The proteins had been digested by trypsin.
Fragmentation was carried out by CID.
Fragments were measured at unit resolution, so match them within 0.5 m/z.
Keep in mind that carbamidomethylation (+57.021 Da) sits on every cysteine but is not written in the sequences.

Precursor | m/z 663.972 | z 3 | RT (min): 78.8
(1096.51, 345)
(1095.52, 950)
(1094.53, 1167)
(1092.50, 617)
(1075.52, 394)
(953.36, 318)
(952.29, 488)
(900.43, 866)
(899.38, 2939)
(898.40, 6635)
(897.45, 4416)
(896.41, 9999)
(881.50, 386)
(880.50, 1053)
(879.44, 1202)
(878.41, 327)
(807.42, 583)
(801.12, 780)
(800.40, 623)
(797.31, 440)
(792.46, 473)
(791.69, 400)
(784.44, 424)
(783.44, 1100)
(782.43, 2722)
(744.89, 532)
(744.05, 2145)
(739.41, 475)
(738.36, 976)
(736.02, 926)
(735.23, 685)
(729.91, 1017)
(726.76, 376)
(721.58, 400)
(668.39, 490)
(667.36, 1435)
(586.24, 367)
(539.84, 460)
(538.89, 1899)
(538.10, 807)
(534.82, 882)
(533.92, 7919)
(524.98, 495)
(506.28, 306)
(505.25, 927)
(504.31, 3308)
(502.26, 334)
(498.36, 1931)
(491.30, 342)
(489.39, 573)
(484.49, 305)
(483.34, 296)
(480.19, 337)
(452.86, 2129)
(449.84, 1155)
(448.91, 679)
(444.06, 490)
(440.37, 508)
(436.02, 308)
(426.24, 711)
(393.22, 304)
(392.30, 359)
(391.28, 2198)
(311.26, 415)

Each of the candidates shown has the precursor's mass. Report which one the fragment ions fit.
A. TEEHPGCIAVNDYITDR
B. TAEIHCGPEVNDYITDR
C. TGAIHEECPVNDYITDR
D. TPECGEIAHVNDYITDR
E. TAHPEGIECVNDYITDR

The answer is C. Totals of matched b and y ions: 12 for A, 10 for B, 16 for C, 10 for D and 11 for E.

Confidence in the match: secure
Marked peaks:
* 391.28 = y3 +TDR
* 504.31 = y4 +I
* 667.36 = y5 +Y
* 782.43 = y6 +D
* 896.41 = y7 +N
* 1092.50 = y9 +PV
* 480.19 = b5
* 738.36 = b7 +EE
* 898.40 = b8 +C
* 449.84 = b8²⁺
* 1094.53 = b10 +PV
* 744.05 = b13²⁺ +NDY
* 800.40 = b14²⁺ +I
* 878.41 = y7-H2O
* 879.44 = y7-NH3
* 1075.52 = y9-NH3
* 538.89 = b10-H2O²⁺
* 498.36 = b9²⁺ or y8²⁺
* 392.30 = y3 M+1
* 505.25 = y4 M+1
* 668.39 = y5 M+1
* 739.41 = b7 M+1
* 783.44 = y6 M+1
* 897.45 = y7 M+1
* 899.38 = b8 M+1
* 1095.52 = b10 M+1